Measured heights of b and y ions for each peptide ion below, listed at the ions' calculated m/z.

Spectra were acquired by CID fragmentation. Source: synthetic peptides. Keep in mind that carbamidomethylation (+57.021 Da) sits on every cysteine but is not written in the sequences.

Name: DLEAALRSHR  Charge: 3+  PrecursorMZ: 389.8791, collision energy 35
{175.12, 1} <y1>
{229.12, 11} <b2>
{278.16, 1} <y4^2+>
{312.18, 1} <y2>
{334.70, 1} <y5^2+>
{358.16, 2} <b3>
{370.22, 6} <y6^2+>
{399.21, 1} <y3>
{405.74, 24} <y7^2+>
{429.20, 1} <b4>
{470.26, 100} <y8^2+>
{497.26, 1} <b9^2+>
{500.24, 1} <b5>
{526.80, 1} <y9^2+>
{555.31, 1} <y4>
{613.32, 1} <b6>
{668.40, 1} <y5>
{856.45, 1} <b8>

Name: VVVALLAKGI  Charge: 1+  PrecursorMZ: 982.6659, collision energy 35
{298.21, 5} <b3>
{317.22, 3} <y3>
{369.25, 17} <b4>
{388.26, 5} <y4>
{482.33, 35} <b5>
{501.34, 6} <y5>
{595.42, 62} <b6>
{614.42, 5} <y6>
{666.45, 100} <b7>
{685.46, 6} <y7>
{784.53, 4} <y8>
{794.55, 16} <b8>
{851.57, 70} <b9>
{883.60, 1} <y9>

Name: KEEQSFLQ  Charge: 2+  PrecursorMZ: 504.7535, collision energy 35
{147.08, 10} <y1>
{258.13, 1} <b4^2+>
{258.14, 1} <b2>
{260.16, 20} <y2>
{375.18, 1} <b6^2+>
{387.19, 4} <b3>
{407.23, 7} <y3>
{431.72, 6} <b7^2+>
{494.26, 14} <y4>
{515.25, 7} <b4>
{602.28, 11} <b5>
{622.32, 5} <y5>
{749.35, 36} <b6>
{751.36, 4} <y6>
{862.43, 100} <b7>
{880.40, 1} <y7>

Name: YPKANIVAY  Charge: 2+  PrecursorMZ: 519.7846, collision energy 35
{182.08, 67} <y1>
{253.12, 50} <y2>
{261.12, 6} <b2>
{344.19, 3} <b6^2+>
{352.19, 8} <y3>
{389.22, 6} <b3>
{393.73, 14} <b7^2+>
{429.25, 100} <b8^2+>
{438.25, 8} <y8^2+>
{460.26, 5} <b4>
{465.27, 3} <y4>
{574.30, 4} <b5>
{579.31, 3} <y5>
{650.35, 3} <y6>
{687.38, 19} <b6>
{778.45, 6} <y7>
{786.45, 82} <b7>
{857.49, 93} <b8>
{875.50, 4} <y8>

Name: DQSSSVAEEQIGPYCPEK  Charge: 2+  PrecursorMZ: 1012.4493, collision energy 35
{331.12, 1} <b3>
{373.21, 9} <y3>
{418.16, 1} <b4>
{505.19, 1} <b5>
{533.24, 11} <y4>
{604.26, 4} <b6>
{610.78, 1} <y10^2+>
{675.29, 3} <b7>
{675.31, 3} <y11^2+>
{696.30, 1} <y5>
{760.36, 1} <y13^2+>
{793.35, 45} <y6>
{804.34, 6} <b8>
{847.39, 2} <y15^2+>
{850.38, 100} <y7>
{890.91, 8} <y16^2+>
{933.38, 6} <b9>
{954.94, 1} <y17^2+>
{963.46, 19} <y8>
{1061.44, 8} <b10>
{1091.52, 14} <y9>
{1174.52, 51} <b11>
{1220.56, 19} <y10>
{1231.54, 21} <b12>
{1328.60, 1} <b13>
{1349.60, 17} <y11>
{1420.64, 32} <y12>
{1491.66, 11} <b14>
{1519.71, 5} <y13>
{1606.74, 4} <y14>
{1651.69, 15} <b15>
{1693.77, 1} <y15>
{1748.74, 1} <b16>
{1780.81, 1} <y16>
{1877.79, 3} <b17>

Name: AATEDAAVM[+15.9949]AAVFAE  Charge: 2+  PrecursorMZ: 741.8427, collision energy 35
{219.10, 12} <y2>
{244.13, 1} <b3>
{366.17, 43} <y3>
{373.17, 1} <b4>
{465.23, 23} <y4>
{488.20, 6} <b5>
{536.27, 13} <y5>
{559.24, 43} <b6>
{607.31, 28} <y6>
{630.27, 25} <b7>
{729.34, 31} <b8>
{754.34, 52} <y7>
{853.41, 39} <y8>
{876.38, 22} <b9>
{924.45, 26} <y9>
{947.41, 15} <b10>
{995.49, 5} <y10>
{1018.45, 40} <b11>
{1110.51, 3} <y11>
{1117.52, 100} <b12>
{1239.56, 3} <y12>
{1264.59, 37} <b13>
{1335.62, 7} <b14>

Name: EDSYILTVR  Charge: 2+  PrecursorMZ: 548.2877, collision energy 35
{175.12, 11} <y1>
{245.08, 34} <b2>
{274.19, 17} <y2>
{301.21, 3} <y5^2+>
{332.11, 5} <b3>
{375.24, 78} <y3>
{426.25, 17} <y7^2+>
{488.32, 100} <y4>
{495.17, 13} <b4>
{601.40, 40} <y5>
{608.26, 9} <b5>
{721.34, 11} <b6>
{764.47, 9} <y6>
{822.39, 6} <b7>
{851.50, 79} <y7>
{921.46, 10} <b8>
{966.53, 4} <y8>

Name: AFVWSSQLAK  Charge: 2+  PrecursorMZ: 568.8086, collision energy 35
{218.15, 3} <y2>
{219.11, 25} <b2>
{317.18, 1} <y6^2+>
{318.18, 25} <b3>
{331.23, 4} <y3>
{410.22, 1} <y7^2+>
{459.76, 41} <y8^2+>
{504.26, 16} <b4>
{533.29, 4} <y9^2+>
{546.32, 18} <y5>
{591.29, 6} <b5>
{633.36, 39} <y6>
{678.32, 2} <b6>
{806.38, 4} <b7>
{819.44, 100} <y7>
{918.50, 40} <y8>
{919.47, 22} <b8>
{990.50, 17} <b9>
{1065.57, 1} <y9>

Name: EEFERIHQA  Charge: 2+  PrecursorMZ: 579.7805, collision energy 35
{218.11, 16} <y2>
{259.09, 6} <b2>
{312.68, 2} <y5^2+>
{346.16, 1} <b5^2+>
{355.17, 19} <y3>
{377.20, 1} <y6^2+>
{406.16, 6} <b3>
{450.74, 37} <y7^2+>
{468.26, 5} <y4>
{471.23, 38} <b7^2+>
{515.26, 18} <y8^2+>
{535.20, 100} <b4>
{535.26, 100} <b8^2+>
{624.36, 14} <y5>
{691.30, 9} <b5>
{753.40, 10} <y6>
{804.39, 21} <b6>
{900.47, 17} <y7>
{941.45, 68} <b7>
{1029.51, 1} <y8>
{1069.51, 1} <b8>

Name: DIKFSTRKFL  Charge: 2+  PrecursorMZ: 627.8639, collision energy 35
{229.12, 1} <b2>
{279.17, 3} <y2>
{296.16, 1} <b5^2+>
{332.71, 1} <y5^2+>
{357.21, 4} <b3>
{376.23, 1} <y6^2+>
{407.27, 2} <y3>
{449.76, 6} <y7^2+>
{488.78, 14} <b8^2+>
{504.28, 20} <b4>
{513.81, 75} <y8^2+>
{562.32, 63} <b9^2+>
{563.37, 6} <y4>
{570.35, 100} <y9^2+>
{591.31, 3} <b5>
{664.41, 5} <y5>
{692.36, 1} <b6>
{751.45, 34} <y6>
{848.46, 5} <b7>
{898.51, 75} <y7>
{976.56, 6} <b8>
{1026.61, 6} <y8>
{1123.63, 1} <b9>
{1139.69, 1} <y9>